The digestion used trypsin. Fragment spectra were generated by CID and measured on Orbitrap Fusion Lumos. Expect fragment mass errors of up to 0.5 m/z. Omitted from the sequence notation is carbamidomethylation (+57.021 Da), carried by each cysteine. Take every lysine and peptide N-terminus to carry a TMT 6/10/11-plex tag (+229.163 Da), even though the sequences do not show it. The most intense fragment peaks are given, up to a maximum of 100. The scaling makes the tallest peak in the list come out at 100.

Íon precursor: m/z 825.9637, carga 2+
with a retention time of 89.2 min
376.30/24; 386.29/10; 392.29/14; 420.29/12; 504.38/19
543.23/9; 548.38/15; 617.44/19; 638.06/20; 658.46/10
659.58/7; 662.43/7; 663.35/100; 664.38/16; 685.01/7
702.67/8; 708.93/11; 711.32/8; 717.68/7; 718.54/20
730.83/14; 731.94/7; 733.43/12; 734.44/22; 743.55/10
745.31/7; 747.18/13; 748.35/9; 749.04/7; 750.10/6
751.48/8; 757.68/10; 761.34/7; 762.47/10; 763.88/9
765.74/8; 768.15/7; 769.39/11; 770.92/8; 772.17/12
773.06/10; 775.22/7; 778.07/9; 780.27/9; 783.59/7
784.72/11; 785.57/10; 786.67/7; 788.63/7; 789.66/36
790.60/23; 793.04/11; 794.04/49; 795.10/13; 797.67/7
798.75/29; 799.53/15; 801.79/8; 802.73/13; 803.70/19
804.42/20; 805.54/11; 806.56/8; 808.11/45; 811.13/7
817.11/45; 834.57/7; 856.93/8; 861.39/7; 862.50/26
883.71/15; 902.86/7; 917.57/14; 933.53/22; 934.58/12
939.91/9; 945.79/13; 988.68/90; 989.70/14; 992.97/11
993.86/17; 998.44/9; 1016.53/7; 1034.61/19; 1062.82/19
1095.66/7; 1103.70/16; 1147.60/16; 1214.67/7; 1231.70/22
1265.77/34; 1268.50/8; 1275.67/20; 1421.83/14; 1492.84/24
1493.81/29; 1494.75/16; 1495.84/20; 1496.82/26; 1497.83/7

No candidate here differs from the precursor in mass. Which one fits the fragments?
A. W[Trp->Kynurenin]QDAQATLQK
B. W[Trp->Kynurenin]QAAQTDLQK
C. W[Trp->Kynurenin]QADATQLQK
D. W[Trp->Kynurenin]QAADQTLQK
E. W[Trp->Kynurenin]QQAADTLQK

W[Trp->Kynurenin]QDAQATLQK (A). b and y ions matched: 18 for A, 10 for B, 14 for C, 13 for D and 13 for E.

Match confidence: fairly confident, 90%
Labelled peaks: 376.30 (y1+), 392.29 (a1+), 420.29 (b1+), 504.38 (y2+), 548.38 (b2+), 617.44 (y3+), 663.35 (b3+), 664.38 (b3+ M+1), 718.54 (y4+), 734.44 (b4+), 789.66 (y5+), 790.60 (y5+ M+1), 817.11 (precursor-H2O++), 834.57 (a5+), 862.50 (b5+), 917.57 (y6+), 933.53 (b6+), 934.58 (b6+ M+1), 988.68 (y7+), 989.70 (y7+ M+1), 1016.53 (b7-H2O+), 1034.61 (b7+), 1103.70 (y8+), 1147.60 (b8+), 1214.67 (y9-NH3+), 1231.70 (y9+), 1275.67 (b9+)